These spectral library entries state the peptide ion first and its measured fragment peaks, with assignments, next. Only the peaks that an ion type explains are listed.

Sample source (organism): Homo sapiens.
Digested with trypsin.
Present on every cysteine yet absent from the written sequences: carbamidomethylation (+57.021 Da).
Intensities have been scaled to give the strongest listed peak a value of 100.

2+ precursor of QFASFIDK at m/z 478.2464
235.106	12.2 <internal SF>
244.130	13.6 <y2-H2O>
248.141	13.4 <a2>
258.124	13.8 <b2-H2O>
262.139	64.3 <y2>
329.161	11.3 <b3-H2O>
330.143	16.7 <b3-NH3>
375.226	29.6 <y3>
376.186	16.5 <internal FID>
416.191	52.8 <b4-H2O>
469.241	35.7 <prec-H2O^2+>
522.291	75.2 <y4>
563.260	42.2 <b5-H2O>
591.318	6.2 <y5-H2O>
609.325	100.0 <y5>
662.343	9.9 <y6-H2O>
676.344	21.8 <b6-H2O>
680.362	92.1 <y6>
791.371	36.5 <b7-H2O>
827.421	7.4 <y7>
P(correct): 99%

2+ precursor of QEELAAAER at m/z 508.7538
230.113	1.7 <a2>
240.096	4.8 <b2-H2O>
241.081	9.2 <b2-NH3>
258.105	3.7 <b2>
287.134	2.7 <y2-NH3>
296.161	1.9 <internal ELA-H2O>
304.160	5.0 <y2>
314.169	1.1 <internal ELA>
343.162	1.4 <internal AAAE>
358.171	4.2 <y3-NH3>
369.140	12.1 <b3-H2O>
370.124	19.9 <b3-NH3>
375.198	18.7 <y3>
385.206	1.5 <internal ELAA>
387.150	5.8 <b3>
428.224	1.9 <y4-H2O>
429.208	3.3 <y4-NH3>
446.235	52.7 <y4>
482.223	9.4 <b4-H2O>
483.212	13.3 <b4-NH3>
499.748	65.2 <prec-H2O^2+>
517.272	100.0 <y5>
553.259	6.3 <b5-H2O>
613.331	2.0 <y6-NH3>
624.299	3.6 <b6-H2O>
630.358	47.5 <y6>
695.335	2.9 <b7-H2O>
741.389	10.3 <y7-H2O>
759.399	52.0 <y7>
824.380	1.1 <b8-H2O>
870.433	1.1 <y8-H2O>
888.443	14.0 <y8>
P(correct): 99%

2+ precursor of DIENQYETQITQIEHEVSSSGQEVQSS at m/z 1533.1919
600.266	23.9 <b5>
677.301	19.6 <y6>
734.337	36.9 <y7>
908.385	45.9 <y9>
993.417	29.0 <b8>
995.425	91.4 <y10>
1234.549	25.1 <b10>
1354.643	27.4 <y24^2+>
1360.589	27.8 <y13>
1373.130	100.0 <b24^2+>
1437.168	76.0 <b25^2+>
1480.675	74.9 <b26^2+>
1489.647	24.7 <y14>
1524.212	38.4 <prec-H2O^2+>
1524.686	29.4 <prec-NH3^2+>
P(correct): 99%

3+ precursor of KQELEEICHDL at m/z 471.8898
259.092	6.5 <internal EE>
298.094	11.5 <internal CH>
384.184	41.3 <y3>
386.204	15.4 <b3>
413.121	25.1 <internal CHD>
482.260	10.2 <b4-NH3>
499.288	18.5 <b4>
526.209	16.5 <y4-H2O>
544.218	100.0 <y4>
579.260	6.5 <y9^2+>
611.306	8.3 <b5-NH3>
628.330	29.3 <b5>
657.302	25.9 <y5>
757.370	48.8 <b6>
768.333	25.2 <y6-H2O>
786.345	20.1 <y6>
P(correct): 90%